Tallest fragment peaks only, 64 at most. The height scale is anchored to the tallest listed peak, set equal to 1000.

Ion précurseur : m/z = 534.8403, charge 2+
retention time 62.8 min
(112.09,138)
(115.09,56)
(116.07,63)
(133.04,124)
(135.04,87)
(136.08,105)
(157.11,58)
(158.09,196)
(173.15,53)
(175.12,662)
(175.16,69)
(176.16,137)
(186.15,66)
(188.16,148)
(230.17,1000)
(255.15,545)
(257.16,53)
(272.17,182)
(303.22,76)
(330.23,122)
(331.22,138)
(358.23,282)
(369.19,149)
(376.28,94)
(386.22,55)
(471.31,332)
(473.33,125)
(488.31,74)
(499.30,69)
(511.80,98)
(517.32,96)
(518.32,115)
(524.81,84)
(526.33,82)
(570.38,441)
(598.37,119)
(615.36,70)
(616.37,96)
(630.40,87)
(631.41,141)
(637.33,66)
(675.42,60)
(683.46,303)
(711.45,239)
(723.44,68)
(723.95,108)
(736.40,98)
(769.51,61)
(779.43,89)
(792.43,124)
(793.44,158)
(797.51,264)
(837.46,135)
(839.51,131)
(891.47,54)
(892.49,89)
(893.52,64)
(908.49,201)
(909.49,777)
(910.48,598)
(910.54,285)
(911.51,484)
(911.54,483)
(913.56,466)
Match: [TMT6plex]-QLVLNPR, confident
Elemental formula: C45[13C]4H86N13[15N]O12; Theoretical neutral mass: 1067.6654 Da; Backbone bonds with an ion: 6 of 6; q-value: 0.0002; Observed mass: 1067.666 Da; Order not shown by the fragments: none
Peak labels: immonium R-NH3 = 112.09; y1-H2O = 157.11; y1-NH3 = 158.09; y1 = 175.12; tag ion = 230.17; y2-NH3 = 255.15; y2 = 272.17; a1 = 330.23; b1 = 358.23; y3-NH3 = 369.19; y3 = 386.22; b2 = 471.31; y4 = 499.30; prec-NH3^2 = 526.33; b3 = 570.38; y5 = 598.37; b4 = 683.46; y6 = 711.45; a5 = 769.51; b5 = 797.51

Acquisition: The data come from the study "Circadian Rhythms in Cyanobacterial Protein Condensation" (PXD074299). The sample is from Synechococcus elongatus PCC 7942 = FACHB-805. Recorded for this sample: strain: PCC 7942; time: dusk; extract: insoluble pellet fraction. The peptides come from proteins digested with trypsin. Recorded with HCD fragmentation (instrument: Orbitrap Fusion Lumos).